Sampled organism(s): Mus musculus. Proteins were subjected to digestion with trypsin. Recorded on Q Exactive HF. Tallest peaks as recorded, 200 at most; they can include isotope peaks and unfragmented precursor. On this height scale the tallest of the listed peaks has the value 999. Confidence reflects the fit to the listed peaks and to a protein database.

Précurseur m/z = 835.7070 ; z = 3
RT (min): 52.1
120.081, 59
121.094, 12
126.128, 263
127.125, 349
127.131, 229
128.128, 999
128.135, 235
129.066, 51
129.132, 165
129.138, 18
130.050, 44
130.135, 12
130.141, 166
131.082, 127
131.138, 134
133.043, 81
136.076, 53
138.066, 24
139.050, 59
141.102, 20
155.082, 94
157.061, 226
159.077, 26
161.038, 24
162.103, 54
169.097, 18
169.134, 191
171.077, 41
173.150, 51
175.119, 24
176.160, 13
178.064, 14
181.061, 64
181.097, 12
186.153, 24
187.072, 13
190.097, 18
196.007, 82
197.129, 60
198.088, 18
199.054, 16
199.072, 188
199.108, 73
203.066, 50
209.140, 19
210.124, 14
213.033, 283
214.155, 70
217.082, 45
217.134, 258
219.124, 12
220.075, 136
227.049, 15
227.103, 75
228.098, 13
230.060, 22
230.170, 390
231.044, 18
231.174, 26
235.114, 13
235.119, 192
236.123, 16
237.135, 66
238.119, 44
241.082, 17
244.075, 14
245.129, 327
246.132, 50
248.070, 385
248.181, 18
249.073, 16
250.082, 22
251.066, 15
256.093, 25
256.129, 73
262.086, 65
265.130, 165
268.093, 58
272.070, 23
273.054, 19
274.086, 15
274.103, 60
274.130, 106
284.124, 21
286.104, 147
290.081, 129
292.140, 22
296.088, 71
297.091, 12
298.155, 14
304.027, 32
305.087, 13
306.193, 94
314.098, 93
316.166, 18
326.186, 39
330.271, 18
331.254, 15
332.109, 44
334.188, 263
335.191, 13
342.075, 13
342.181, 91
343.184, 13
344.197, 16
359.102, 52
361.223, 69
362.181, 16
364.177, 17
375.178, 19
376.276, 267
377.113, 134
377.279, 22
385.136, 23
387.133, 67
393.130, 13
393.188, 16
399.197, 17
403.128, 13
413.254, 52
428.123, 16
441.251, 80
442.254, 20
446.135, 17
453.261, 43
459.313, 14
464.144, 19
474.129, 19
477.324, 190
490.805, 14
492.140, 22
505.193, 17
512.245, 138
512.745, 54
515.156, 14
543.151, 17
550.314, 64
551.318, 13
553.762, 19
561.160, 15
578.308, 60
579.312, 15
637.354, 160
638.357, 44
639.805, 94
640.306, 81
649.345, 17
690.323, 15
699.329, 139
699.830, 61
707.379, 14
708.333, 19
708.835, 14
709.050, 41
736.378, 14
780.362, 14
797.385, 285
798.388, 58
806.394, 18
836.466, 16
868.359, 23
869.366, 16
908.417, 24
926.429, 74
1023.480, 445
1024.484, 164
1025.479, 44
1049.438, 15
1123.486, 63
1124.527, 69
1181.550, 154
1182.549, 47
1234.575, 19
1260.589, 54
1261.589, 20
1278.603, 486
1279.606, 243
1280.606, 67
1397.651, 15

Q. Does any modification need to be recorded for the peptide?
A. Yes. Reportable: carbamidomethylation on C2, carbamidomethylation on C17, carbamidomethylation on C18 and a TMT 6/10/11-plex tag on K20.

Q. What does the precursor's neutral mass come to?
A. 2504.099 Da. Working: subtract the proton mass 1.00728 from the m/z, then multiply by 3.

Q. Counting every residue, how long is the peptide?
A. Number of residues: 20.

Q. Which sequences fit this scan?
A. SC[+57.0215]ESDAPFPVHPGTPEC[+57.0215]C[+57.0215]TK[+229.1629]
Conf.: 0.99

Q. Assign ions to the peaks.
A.
* 376.276 = y1
* 477.324 = y2
* 637.354 = y3
* 797.385 = y4
* 399.197 = y4 2+
* 926.429 = y5
* 1023.480 = y6
* 512.245 = y6 2+
* 1124.527 = y7
* 1181.550 = y8
* 1278.603 = y9
* 639.805 = y9 2+
* 708.333 = y10 2+
* 806.394 = y12 2+
* 248.070 = b2
* 377.113 = b3
* 464.144 = b4
* 459.313 = y2-H2O
* 780.362 = y4-NH3
* 908.417 = y5-H2O
* 553.762 = y7-H2O 2+
* 1260.589 = y9-H2O
* 1397.651 = y10-H2O
* 699.329 = y10-H2O 2+
* 230.060 = b2-H2O
* 359.102 = b3-H2O
* 446.135 = b4-H2O
* 561.160 = b5-H2O
* 220.075 = a2
* 238.119 = int(PGT-H2O)
* 256.093 = int(SDA-H2O)
* 256.129 = int(PGT)
* 274.103 = int(SDA)
* 284.124 = int(DAP)
* 292.140 = int(HPG)
* 314.098 = int(ESD-H2O)
* 316.166 = int(APF)
* 332.109 = int(ESD)
* 334.188 = int(PVH)
* 342.181 = int(PFP)
* 344.197 = int(FPV)
* 387.133 = int(PEC[+57.0215])
* 393.188 = int(HPGT)
* 441.251 = int(PFPV)
* 492.140 = int(C[+57.0215]ESD)
* 578.308 = int(PFPVH)
* 120.081 = F immonium
* 133.043 = C(cam) immonium
* 230.170 = intact tag
* 126.128 = reporter
* 127.125 = reporter
* 127.131 = reporter
* 128.128 = reporter
* 128.135 = reporter
* 129.132 = reporter
* 129.138 = reporter
* 130.135 = reporter
* 130.141 = reporter
* 131.138 = reporter
* 231.174 = intact tag isotope
* 249.073 = b2 isotope
* 335.191 = int(PVH) isotope
* 343.184 = int(PFP) isotope
* 377.279 = y1 isotope
* 442.254 = int(PFPV) isotope
* 512.745 = y6 2+ isotope
* 579.312 = int(PFPVH) isotope
* 638.357 = y3 isotope
* 640.306 = y9 2+ isotope
* 699.830 = y10-H2O 2+ isotope
* 708.835 = y10 2+ isotope
* 798.388 = y4 isotope
* 1024.484 = y6 isotope
* 1025.479 = y6 2nd isotope
* 1182.549 = y8 isotope
* 1261.589 = y9-H2O isotope
* 1279.606 = y9 isotope
* 1280.606 = y9 2nd isotope